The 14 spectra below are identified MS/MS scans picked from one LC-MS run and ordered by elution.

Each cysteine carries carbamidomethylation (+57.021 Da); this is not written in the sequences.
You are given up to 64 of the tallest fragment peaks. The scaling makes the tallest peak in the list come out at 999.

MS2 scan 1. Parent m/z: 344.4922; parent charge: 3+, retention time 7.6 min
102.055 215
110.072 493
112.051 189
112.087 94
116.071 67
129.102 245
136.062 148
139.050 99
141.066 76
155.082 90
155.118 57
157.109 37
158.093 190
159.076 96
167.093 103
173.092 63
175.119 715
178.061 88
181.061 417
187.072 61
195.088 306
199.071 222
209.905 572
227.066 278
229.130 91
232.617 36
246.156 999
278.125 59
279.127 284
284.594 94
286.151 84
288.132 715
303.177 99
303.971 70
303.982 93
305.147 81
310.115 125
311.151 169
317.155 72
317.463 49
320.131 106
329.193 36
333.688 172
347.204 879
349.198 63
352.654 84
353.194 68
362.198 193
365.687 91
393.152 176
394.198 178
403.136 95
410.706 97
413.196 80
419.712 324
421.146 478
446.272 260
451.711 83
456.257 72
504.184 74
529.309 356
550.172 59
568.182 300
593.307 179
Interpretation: EDGHM[Oxidation]VTAR - 99%
Identified fragments:
y1	175.119
y2	246.156
y3	347.204
y4	446.272
y5	593.307
y6^2	365.687
y7^2	394.198
y8^2	451.711
y1-H2O	157.109
y1-NH3	158.093
y2-NH3	229.130
y3-H2O	329.193
y5-CH4SO	529.309
y6-CH4SO^2	333.688
y7-CH4SO^2	362.198
y8-CH4SO^2	419.712
b2-H2O	227.066
b4-H2O	421.146
b5-H2O	568.182
b5-H2O^2	284.594
a1	102.055
internal TA-H2O	155.082
internal GH-CO	167.093
internal TA	173.092
internal GH	195.088
internal DGH	310.115
imm(H)	110.072
imm(R-NH3)	112.087

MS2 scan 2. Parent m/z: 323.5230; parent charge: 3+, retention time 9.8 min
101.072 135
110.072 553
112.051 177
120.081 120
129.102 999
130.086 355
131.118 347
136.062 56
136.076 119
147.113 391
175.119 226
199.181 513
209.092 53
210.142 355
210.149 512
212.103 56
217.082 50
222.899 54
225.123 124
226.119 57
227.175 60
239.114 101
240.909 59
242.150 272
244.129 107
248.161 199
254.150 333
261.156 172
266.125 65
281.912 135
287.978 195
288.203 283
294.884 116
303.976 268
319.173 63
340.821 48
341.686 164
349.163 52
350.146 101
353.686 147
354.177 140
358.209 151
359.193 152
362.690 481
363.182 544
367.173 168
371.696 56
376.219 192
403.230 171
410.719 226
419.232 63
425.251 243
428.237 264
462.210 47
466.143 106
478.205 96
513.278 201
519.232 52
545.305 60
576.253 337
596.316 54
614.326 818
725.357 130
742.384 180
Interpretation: LLQTHQTK - 99%
Identified fragments:
y1	147.113
y2	248.161
y3	376.219
y4	513.278
y5	614.326
y6	742.384
y6^2	371.696
y7^2	428.237
b2	227.175
y1-H2O	129.102
y1-NH3	130.086
y3-H2O	358.209
y3-NH3	359.193
y5-H2O	596.316
y6-NH3	725.357
y6-H2O^2	362.690
y6-NH3^2	363.182
y7-H2O^2	419.232
a2	199.181
internal TH	239.114
internal LQ	242.150
internal HQ	266.125
internal QTH-H2O	349.163
internal QTH	367.173
imm(Q)	101.072
imm(H)	110.072

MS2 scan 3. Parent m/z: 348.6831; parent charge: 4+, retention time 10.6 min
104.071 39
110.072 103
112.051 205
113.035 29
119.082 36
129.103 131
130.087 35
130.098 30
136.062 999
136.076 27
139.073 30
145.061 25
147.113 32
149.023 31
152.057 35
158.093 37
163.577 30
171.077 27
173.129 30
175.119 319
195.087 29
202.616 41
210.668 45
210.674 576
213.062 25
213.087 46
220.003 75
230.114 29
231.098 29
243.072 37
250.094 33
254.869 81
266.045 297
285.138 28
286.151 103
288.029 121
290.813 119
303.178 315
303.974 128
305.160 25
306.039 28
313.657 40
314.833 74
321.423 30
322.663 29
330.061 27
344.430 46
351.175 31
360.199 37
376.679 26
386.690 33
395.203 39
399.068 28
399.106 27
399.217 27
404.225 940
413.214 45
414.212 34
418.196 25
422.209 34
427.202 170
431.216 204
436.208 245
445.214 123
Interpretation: M[Oxidation]RKPDGSTVTQR - 99%
Identified fragments:
y1	175.119
y2	303.178
y3	404.225
y3^2	202.616
b5^2	322.663
b6^2	351.175
b8^2	445.214
y1-NH3	158.093
y2-NH3	286.151
b5-H2O^2	313.657
b8-H2O^2	436.208

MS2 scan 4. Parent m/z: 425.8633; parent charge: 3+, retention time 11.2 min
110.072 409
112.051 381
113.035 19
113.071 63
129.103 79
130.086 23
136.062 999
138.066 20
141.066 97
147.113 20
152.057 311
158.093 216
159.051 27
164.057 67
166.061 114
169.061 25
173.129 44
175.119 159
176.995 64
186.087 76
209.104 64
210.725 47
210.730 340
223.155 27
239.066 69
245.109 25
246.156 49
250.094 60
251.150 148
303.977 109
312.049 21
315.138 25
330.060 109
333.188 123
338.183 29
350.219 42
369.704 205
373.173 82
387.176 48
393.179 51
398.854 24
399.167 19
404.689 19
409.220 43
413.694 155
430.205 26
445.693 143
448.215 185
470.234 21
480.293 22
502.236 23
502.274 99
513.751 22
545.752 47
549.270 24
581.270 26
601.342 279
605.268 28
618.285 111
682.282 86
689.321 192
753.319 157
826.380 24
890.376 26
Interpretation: NASIHASM[Oxidation]DSAR - 99%
Identified fragments:
y1	175.119
y2	246.156
y3	333.188
y4	448.215
y6	682.282
y7	753.319
y8	890.376
y8^2	445.693
y9^2	502.236
y10^2	545.752
y11^2	581.270
b2	186.087
y4-H2O	430.205
y6-CH4SO	618.285
y7-CH4SO	689.321
y8-CH4SO	826.380
y8-CH4SO^2	413.694
y9-CH4SO^2	470.234
y10-CH4SO^2	513.751
y11-CH4SO^2	549.270
b2-NH3	169.061
a2	158.093
internal SIH	338.183
internal ASIH	409.220
imm(H)	110.072

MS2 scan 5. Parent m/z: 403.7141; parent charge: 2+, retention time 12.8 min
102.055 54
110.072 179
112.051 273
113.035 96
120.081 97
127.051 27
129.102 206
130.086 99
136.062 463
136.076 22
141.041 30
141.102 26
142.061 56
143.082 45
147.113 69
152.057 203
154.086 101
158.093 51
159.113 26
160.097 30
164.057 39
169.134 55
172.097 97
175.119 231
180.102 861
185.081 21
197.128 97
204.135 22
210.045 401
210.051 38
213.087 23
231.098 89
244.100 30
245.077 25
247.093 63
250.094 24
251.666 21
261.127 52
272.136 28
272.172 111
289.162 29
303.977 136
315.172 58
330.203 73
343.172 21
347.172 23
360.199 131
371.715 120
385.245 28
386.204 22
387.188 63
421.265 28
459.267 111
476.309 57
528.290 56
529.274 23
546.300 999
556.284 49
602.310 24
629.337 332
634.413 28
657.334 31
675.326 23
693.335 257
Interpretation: IM[Oxidation]SVANR - 99%
Identified fragments:
y1	175.119
y2	289.162
y3	360.199
y4	459.267
y5	546.300
y6	693.335
y6^2	347.172
b2	261.127
y1-NH3	158.093
y2-NH3	272.136
y3-NH3	343.172
y5-H2O	528.290
y5-NH3	529.274
y6-CH4SO	629.337
y6-H2O	675.326
y6-CH4SO^2	315.172
b2-CH4SO	197.128
parent-CH4SO^2	371.715

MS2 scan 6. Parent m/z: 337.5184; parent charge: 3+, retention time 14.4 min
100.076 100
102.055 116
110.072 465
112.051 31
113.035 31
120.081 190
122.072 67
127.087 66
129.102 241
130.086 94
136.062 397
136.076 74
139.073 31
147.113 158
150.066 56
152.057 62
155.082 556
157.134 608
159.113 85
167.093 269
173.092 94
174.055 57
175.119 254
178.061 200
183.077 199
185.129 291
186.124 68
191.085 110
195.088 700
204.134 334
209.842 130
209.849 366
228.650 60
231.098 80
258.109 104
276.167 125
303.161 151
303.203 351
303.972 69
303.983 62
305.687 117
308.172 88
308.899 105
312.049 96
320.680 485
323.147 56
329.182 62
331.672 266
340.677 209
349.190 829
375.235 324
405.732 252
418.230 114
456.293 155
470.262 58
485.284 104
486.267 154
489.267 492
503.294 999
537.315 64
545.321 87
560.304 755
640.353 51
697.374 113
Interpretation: EALGHQVTR - 99%
Identified fragments:
y1	175.119
y2	276.167
y3	375.235
y4	503.294
y5	640.353
y5^2	320.680
y6	697.374
y6^2	349.190
y7^2	405.732
y4-H2O	485.284
y4-NH3	486.267
y6-NH3^2	340.677
b2-H2O	183.077
a1	102.055
a2	173.092
internal LGH	308.172
internal GHQ	323.147
internal QVT	329.182
imm(H)	110.072
Apparently also in the isolation window: LAADVGK, 2+, precursor 337.20. Ions: y1 147.113, b2 185.129, y2 204.134, y3 303.203, y4 418.230, b5 470.262, y5 489.267, y6 560.304

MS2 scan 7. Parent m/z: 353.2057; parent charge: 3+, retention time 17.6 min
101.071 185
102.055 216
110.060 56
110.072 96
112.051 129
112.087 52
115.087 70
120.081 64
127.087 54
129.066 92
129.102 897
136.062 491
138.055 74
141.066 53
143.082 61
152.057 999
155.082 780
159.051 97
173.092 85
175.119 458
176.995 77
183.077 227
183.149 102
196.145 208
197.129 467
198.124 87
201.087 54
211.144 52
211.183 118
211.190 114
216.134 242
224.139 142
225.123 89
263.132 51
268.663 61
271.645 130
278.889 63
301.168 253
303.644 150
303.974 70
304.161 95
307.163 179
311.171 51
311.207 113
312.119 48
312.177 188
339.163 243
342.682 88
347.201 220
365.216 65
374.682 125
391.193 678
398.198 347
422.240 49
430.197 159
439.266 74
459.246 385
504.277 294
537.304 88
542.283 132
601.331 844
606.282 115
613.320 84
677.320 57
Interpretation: QLSKPLSER - 99%
Identified fragments:
y1	175.119
y2	304.161
y3	391.193
y4	504.277
y5	601.331
y5^2	301.168
y6^2	365.216
b2-H2O	224.139
b2-NH3	225.123
b3-H2O	311.171
b4-H2O	439.266
b5-NH3	537.304
b5-H2O^2	268.663
a1	101.071
parent-H2O^3	347.201
imm(E)	102.055
imm(R-NH3)	112.087

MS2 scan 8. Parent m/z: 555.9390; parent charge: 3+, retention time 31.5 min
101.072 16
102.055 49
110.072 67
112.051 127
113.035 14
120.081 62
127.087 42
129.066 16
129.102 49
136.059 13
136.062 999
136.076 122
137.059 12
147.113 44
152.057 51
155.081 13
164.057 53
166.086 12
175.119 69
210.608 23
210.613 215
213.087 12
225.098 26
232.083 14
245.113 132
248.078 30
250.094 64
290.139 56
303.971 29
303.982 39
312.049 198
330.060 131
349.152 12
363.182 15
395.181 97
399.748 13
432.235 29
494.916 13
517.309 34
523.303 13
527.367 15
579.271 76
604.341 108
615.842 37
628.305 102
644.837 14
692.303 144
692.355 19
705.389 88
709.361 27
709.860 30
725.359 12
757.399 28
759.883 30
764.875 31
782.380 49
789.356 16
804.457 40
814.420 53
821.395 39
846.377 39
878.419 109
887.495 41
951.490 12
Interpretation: M[Oxidation]TESHLM[Oxidation]VTSQTLR - 90%
Identified fragments:
y1	175.119
y4	517.309
y5	604.341
y6	705.389
y7	804.457
y8	951.490
y11^2	644.837
y12^2	709.361
y13^2	759.883
y8-CH4SO	887.495
b6-H2O^2	349.152
imm(Q)	101.072
imm(E)	102.055
imm(H)	110.072
y12^2 isotope	709.860

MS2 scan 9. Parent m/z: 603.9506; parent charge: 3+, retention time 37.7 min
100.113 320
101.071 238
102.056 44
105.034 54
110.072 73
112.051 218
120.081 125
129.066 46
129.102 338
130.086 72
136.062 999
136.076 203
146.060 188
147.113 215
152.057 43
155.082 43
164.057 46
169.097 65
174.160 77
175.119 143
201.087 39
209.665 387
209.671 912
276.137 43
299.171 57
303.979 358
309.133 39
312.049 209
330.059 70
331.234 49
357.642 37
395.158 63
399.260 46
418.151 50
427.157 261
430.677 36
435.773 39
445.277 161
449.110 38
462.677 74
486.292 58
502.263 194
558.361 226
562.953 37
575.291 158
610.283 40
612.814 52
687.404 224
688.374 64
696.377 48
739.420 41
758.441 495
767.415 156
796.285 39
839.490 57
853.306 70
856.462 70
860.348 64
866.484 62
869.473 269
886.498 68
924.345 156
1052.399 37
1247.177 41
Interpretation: M[Oxidation]KEEM[Oxidation]DGAQAELNALK - 99%
Identified fragments:
y1	147.113
y3	331.234
y4	445.277
y5	558.361
y6	687.404
y7	758.441
y8	886.498
b2	276.137
b6	796.285
b7	853.306
b7^2	427.157
b8	924.345
b8^2	462.677
b9	1052.399
y1-H2O	129.102
y1-NH3	130.086
y8-NH3	869.473
b7-H2O^2	418.151
b8-CH4SO	860.348
internal LNA	299.171
imm(Q)	101.071
imm(E)	102.056

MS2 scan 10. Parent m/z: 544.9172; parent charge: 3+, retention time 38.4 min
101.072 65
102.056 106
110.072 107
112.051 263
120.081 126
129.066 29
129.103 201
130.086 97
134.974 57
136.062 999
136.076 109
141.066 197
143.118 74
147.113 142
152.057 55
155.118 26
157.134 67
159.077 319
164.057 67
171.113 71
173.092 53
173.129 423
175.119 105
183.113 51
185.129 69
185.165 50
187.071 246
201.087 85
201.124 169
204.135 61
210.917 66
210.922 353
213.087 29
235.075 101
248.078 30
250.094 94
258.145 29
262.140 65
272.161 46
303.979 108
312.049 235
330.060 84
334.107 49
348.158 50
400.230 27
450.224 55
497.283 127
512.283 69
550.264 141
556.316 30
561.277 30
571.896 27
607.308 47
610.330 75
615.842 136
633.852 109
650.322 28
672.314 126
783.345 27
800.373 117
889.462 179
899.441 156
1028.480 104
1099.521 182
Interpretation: GEM[Oxidation]SLAEVQCHLDK - 99%
Identified fragments:
y1	147.113
y2	262.140
y4	512.283
y5	672.314
y6	800.373
y7	899.441
y7^2	450.224
y8	1028.480
y9	1099.521
y9^2	550.264
y11^2	650.322
b2	187.071
b3	334.107
y1-H2O	129.103
y1-NH3	130.086
y6-NH3	783.345
a2	159.077
internal SLA	272.161
internal M[Oxidation]SL	348.158
imm(Q)	101.072
imm(E)	102.056
imm(H)	110.072

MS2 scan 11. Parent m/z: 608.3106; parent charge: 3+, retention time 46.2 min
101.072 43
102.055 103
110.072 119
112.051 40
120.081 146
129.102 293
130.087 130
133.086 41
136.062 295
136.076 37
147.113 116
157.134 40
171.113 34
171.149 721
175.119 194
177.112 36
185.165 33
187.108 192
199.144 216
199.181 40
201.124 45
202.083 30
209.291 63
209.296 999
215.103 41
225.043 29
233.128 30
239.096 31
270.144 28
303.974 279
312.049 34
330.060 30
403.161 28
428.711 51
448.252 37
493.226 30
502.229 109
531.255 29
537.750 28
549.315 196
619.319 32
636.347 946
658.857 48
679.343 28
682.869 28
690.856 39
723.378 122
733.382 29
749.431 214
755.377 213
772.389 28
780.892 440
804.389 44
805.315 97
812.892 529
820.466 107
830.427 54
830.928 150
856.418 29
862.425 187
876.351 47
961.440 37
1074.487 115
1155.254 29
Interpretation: VVDEREQM[Oxidation]AISGGFIR - 99%
Identified fragments:
y1	175.119
y5	549.315
y6	636.347
y7	749.431
y8	820.466
y12^2	690.856
y13^2	755.377
y14^2	812.892
y15^2	862.425
b2	199.144
b7	856.418
b7^2	428.711
b8^2	502.229
b9	1074.487
b9^2	537.750
y6-NH3	619.319
y12-CH4SO^2	658.857
y13-CH4SO^2	723.378
y14-CH4SO^2	780.892
y15-CH4SO^2	830.427
b8-H2O^2	493.226
a2	171.149
internal VD-CO	187.108
internal IS	201.124
internal SGG	202.083
internal VD	215.103
imm(Q)	101.072
imm(E)	102.055
imm(F)	120.081

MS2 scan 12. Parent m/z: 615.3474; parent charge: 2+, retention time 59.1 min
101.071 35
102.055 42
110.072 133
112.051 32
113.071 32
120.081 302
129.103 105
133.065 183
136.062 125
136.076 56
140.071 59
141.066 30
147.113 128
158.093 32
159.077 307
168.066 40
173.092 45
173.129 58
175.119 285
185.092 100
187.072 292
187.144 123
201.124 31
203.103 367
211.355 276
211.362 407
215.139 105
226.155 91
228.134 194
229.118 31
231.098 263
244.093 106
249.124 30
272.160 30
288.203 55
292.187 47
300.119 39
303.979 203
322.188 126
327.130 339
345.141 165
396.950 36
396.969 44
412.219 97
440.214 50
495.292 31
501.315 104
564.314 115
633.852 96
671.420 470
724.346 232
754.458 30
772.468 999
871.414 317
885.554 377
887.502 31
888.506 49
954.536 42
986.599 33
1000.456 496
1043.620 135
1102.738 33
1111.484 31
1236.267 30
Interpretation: DAGTITGLNVLR - 99%
Identified fragments:
y1	175.119
y2	288.203
y4	501.315
y6	671.420
y7	772.468
y8	885.554
y9	986.599
y10	1043.620
b2	187.072
b3	244.093
b4	345.141
y1-NH3	158.093
y7-H2O	754.458
b4-H2O	327.130
b5-H2O	440.214
a2	159.077
internal TI-CO	187.144
internal TI	215.139
internal LN	228.134
internal GTI	272.160
Apparently also in the isolation window: TEEFCEIFR, 2+, precursor 615.78. Ions: b2 231.098, y2 322.188, y4 564.314, y5 724.346, y6 871.414, y7 1000.456

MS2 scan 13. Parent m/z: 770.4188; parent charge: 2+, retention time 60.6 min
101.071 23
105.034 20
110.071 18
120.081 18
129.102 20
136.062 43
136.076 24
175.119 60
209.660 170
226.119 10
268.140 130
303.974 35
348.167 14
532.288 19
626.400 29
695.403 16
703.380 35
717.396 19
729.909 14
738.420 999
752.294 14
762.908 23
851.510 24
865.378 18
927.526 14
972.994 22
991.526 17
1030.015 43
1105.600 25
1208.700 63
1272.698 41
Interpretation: [Gln->pyro-Glu]-QRPLALNTVEM[Oxidation]LR - 90%
Identified fragments:
y1	175.119
y8	991.526
y11	1272.698
b2	268.140
b10	1105.600
y8-CH4SO	927.526
y11-CH4SO	1208.700
b3-NH3	348.167
b5-NH3	532.288
parent-CH4SO^2	738.420
imm(Q)	101.071

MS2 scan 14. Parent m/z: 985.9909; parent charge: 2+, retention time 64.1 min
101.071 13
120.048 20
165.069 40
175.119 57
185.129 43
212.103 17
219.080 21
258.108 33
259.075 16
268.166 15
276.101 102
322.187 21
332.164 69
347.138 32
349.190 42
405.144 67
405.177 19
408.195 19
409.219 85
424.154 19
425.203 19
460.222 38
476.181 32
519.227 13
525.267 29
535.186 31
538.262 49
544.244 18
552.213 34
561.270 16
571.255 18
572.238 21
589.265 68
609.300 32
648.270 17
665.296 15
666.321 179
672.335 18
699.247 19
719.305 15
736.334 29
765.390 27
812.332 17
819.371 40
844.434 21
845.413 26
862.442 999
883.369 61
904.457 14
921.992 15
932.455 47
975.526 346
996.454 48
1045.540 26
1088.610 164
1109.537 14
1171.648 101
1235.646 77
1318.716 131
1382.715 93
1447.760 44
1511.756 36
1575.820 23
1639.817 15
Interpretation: LAM[Oxidation]QEFM[Oxidation]ILPVGAESFR - 99%
Identified fragments:
y1	175.119
y2	322.187
y3	409.219
y4	538.262
y5	609.300
y6	666.321
y7	765.390
y8	862.442
y9	975.526
y10	1088.610
y11	1235.646
y12	1382.715
y13	1511.756
y14	1639.817
b2	185.129
b3	332.164
b4	460.222
b5	589.265
b6	736.334
b7	883.369
b8	996.454
b9	1109.537
y8-H2O	844.434
y8-NH3	845.413
y11-CH4SO	1171.648
y12-CH4SO	1318.716
y13-CH4SO	1447.760
y14-CH4SO	1575.820
b3-CH4SO	268.166
b5-CH4SO	525.267
b5-H2O	571.255
b5-NH3	572.238
b6-CH4SO	672.335
b6-NH3	719.305
b7-CH4SO	819.371
b8-CH4SO	932.455
b9-CH4SO	1045.540
a5	561.270
internal AM[Oxidation]	219.080
internal QE	258.108
internal M[Oxidation]Q	276.101
internal AM[Oxidation]Q	347.138
internal M[Oxidation]QE	405.144
internal QEF	405.177
internal FM[Oxidation]I	408.195
internal EFM[Oxidation]	424.154
internal AM[Oxidation]QE	476.181
internal M[Oxidation]QEF	552.213
imm(Q)	101.071

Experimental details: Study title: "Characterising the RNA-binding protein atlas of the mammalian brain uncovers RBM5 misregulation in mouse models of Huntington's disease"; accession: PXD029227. Species sampled: Mus musculus. Experimental condition: material: brain hemisphere dissociated cells; genotype: wild type (R6/2 littermate); treatment: not cross-linked; extract: oligo(dT) pull-down of RNA-bound peptides; method: Q Exactive HF, C18 nanoLC, DDA. The digestion used trypsin. Method used for fragmentation: HCD.